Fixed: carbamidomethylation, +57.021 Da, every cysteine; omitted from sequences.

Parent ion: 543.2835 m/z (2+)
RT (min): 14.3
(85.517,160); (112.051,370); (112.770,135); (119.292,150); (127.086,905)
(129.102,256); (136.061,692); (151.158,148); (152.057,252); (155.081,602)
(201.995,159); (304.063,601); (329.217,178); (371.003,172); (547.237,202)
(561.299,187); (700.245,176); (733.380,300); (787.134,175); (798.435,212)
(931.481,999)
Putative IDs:
#1 GPPTTATVEGR (fairly high)
PTMs: none; Elemental formula: C45H76N14O17; Theoretical neutral mass: 1084.5513 Da; Matched intensity: 43%; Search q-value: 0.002; Observed mass: 1084.552 Da; Order not fixed by the main ion series: G1-P2, P3-T4, T5-A6, T7-R11
Fragment annotation: [(127.086, "a2"), (155.081, "b2"), (561.299, "y5"), (733.380, "y7"), (931.481, "y9")]

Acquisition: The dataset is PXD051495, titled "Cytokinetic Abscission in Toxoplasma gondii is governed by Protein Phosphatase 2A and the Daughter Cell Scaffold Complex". The origin of the sample is Toxoplasma gondii. Proteolysis was carried out with trypsin. Which instrument? Q Exactive HF.